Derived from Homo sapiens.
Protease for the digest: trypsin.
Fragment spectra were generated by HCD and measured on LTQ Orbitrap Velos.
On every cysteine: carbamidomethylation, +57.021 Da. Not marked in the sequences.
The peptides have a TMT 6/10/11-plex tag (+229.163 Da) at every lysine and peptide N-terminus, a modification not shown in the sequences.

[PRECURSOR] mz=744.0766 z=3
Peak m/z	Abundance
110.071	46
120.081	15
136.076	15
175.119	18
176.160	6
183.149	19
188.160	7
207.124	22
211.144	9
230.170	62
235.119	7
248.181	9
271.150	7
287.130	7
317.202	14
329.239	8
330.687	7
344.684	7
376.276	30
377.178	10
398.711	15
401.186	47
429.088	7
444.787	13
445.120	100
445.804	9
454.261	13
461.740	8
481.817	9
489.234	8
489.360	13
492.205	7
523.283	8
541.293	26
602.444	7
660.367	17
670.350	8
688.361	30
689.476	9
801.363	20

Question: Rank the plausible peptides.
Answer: SHSFPHPLYDMSLLK
P(correct): 99%

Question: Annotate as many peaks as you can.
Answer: 110.071: immonium H, 120.081: immonium F, 136.076: immonium Y, 230.170: whole tag, 271.150: b3²⁺, 317.202: b1, 344.684: b4²⁺, 376.276: y1, 454.261: b2, 461.740: b6²⁺, 489.234: int PLYD, 489.360: y2, 523.283: b3-H2O, 541.293: b3, 602.444: y3, 660.367: a4, 670.350: b4-H2O, 688.361: b4, 689.476: y4

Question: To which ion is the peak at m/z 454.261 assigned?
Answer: The ion b2 gives the peak at m/z 454.261; it corresponds to the first 2 residues (SH), charge 1+.

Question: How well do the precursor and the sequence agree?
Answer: Theory gives m/z 744.0747; the error is then +2.6 ppm.